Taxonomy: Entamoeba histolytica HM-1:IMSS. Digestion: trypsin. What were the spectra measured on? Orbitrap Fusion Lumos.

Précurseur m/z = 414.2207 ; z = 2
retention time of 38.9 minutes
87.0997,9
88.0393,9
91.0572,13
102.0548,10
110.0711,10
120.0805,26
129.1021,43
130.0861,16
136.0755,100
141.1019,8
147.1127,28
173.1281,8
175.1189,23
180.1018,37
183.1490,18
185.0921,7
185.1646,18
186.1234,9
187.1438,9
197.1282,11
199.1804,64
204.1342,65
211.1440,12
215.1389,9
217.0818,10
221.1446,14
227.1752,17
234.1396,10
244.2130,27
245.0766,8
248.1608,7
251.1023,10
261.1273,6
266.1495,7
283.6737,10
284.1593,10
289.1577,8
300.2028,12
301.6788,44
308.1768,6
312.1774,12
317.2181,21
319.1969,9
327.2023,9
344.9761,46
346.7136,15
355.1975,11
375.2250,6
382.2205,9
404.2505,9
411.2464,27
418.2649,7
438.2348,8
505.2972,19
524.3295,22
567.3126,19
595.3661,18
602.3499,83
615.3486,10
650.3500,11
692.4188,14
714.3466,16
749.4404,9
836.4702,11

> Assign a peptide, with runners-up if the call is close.
IM[Oxidation]YSIGK
Reliability: confident

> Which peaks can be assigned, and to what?
- 136.08: Imm-Y
- 204.13: y2
- 129.10: y1-H2O
- 147.11: y1
- 317.22: y3
- 567.31: y5
- 130.09: y1-NH3
- 714.35: y6
- 197.13: b2-CH4SO
- 650.35: y6-CH4SO
- 284.16: y5++
- 186.12: y2-H2O
- 382.22: precursor-CH4SO++
- 404.25: y4
- 261.13: b2

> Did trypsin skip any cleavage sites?
None present.

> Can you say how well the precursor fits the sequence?
The calculated m/z comes out at 414.2202, for an error of +1.2 ppm.